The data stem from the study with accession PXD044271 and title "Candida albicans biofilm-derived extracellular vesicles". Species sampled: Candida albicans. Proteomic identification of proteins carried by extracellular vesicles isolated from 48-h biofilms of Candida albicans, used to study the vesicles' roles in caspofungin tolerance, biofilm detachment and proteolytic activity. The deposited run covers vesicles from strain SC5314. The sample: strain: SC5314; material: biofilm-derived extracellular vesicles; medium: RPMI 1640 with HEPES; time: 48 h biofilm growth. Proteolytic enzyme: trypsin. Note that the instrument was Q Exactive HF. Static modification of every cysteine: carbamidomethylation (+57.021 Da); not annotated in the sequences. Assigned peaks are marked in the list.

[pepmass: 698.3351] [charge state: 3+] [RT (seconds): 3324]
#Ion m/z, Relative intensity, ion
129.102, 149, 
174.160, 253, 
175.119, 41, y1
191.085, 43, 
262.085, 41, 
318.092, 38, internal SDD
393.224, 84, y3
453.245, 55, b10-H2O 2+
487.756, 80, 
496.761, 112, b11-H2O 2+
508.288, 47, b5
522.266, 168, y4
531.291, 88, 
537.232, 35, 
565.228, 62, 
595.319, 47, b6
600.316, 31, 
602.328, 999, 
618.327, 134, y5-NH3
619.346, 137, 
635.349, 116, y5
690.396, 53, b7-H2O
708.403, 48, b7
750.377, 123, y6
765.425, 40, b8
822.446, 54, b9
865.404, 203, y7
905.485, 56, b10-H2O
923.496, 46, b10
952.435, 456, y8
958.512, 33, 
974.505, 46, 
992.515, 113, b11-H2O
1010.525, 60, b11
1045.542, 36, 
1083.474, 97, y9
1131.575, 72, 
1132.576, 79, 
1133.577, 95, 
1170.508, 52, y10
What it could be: {"VTVHASIGGTSMSDDIEAFR": "99%"}
Molecular formula: C88H141N25O32S | Cleavages seen: 14 of 19 | Source protein: ATP-dependent RNA helicase eIF4A (TIF1, P87206) | Protein positions: 120-139 | Species: Candida albicans | Measured neutral mass: 2091.983 Da